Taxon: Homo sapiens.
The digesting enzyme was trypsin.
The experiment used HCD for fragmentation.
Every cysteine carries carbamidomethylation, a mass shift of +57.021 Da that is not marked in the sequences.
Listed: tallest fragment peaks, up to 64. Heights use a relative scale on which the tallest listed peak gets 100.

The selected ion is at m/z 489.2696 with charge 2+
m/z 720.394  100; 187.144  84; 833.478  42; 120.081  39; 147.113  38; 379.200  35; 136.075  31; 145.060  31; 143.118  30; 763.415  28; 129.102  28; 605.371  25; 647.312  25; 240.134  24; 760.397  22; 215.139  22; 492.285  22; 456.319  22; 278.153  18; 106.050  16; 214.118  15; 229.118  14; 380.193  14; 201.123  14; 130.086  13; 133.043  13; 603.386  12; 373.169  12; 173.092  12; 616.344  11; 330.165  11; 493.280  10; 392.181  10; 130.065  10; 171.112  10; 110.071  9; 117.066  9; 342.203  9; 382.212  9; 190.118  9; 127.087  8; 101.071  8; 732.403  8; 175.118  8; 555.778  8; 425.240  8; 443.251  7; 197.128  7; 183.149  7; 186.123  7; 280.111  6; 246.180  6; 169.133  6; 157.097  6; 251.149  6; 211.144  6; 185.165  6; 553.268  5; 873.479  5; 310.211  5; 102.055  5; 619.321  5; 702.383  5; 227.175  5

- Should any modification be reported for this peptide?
  Yes. What should be reported: carbamylation on the N-terminus.

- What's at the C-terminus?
  Lysine, i.e. K.

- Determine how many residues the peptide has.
  The peptide has 8 residues.

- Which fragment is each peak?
  147.11 y1 +K
278.15 y2 +M
379.20 y3 +T
492.29 y4 +L
605.37 y5 +L
720.39 y6 +D
833.48 y7 +L
145.06 b1 +[Carbamyl]-T
373.17 b3 +LD
129.10 y1-H2O
130.09 y1-NH3
702.38 y6-H2O
240.13 b2-H2O
117.07 a1
342.20 LDL internal
443.25 DLLT internal

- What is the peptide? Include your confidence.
  [Carbamyl]-TLDLLTMK
ID confidence: confident, 99%
Close rivals: none close

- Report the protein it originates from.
  Septin-10 (SEPTIN10, Q9P0V9), residues 188 to 195.

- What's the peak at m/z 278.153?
  It is y2 at m/z 278.153: the last 2 residues (MK), charge 1+.

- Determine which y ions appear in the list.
  y1, y2, y3, y4, y5, y6 and y7.

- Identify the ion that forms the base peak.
  m/z 720.394 is labelled y6, which refers to the last 6 residues (DLLTMK), charge 1+.